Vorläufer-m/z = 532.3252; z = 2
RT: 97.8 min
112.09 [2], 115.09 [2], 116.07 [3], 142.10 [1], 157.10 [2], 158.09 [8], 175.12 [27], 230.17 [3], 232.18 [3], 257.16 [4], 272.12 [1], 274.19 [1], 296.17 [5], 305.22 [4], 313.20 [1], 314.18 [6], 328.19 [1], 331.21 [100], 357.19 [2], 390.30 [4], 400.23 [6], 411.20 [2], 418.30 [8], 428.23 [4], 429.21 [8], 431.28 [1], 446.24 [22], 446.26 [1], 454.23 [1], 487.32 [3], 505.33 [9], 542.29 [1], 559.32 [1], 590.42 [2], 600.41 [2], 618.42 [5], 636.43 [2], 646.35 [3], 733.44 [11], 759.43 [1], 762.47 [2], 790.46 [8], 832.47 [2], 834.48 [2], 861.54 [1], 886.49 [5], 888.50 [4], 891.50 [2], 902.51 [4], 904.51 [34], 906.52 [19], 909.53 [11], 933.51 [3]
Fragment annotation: y3 331.21 | y1 175.12 | y4 446.24 | b4 733.44 | b2 505.33 | b1 418.30 | y4-NH3 429.21 | y1-NH3 158.09 | b5 790.46 | y3-NH3 314.18 | b3 618.42 | y4-H2O 428.23 | y2-NH3 257.16 | intact tag 305.22 | a1 390.30 | y6 646.35 | b2-H2O 487.32 | b3-H2O 600.41 | a5 762.47 | imm R-NH3 112.09 | internal GV 157.10 | a3 590.42 | internal N(deam)GV 272.12 | y5 559.32 | y3-H2O 313.20 | y5-NH3 542.29 | y2 274.19
Proposed peptides: {"(tmtpro)-LSLN(deam)GVR": "very high"}
Monoisotopic mass: 1062.6358 Da; Precursor mass error: +0.0 ppm; Matched intensity: 67%; Bond coverage: 6 of 6; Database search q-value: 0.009; Stretches of unproven order: none

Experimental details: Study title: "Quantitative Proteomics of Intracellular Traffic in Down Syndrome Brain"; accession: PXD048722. Organism(s): Mus musculus. Cortex synaptic (Triton-insoluble) fraction; urea/thiourea extraction, barocycler trypsin digestion, TMTpro 16plex labelling, high-pH reversed-phase fractionation with concatenation; nanoLC C18 on Orbitrap Eclipse with FAIMS (CV -45/-60/-75), HCD MS2. Conditions of this sample: strain: Ts65Dn x B6C3F1 offspring; material: cerebral cortex synaptic fraction; extract: Triton-insoluble synaptic fraction. The protease here was trypsin.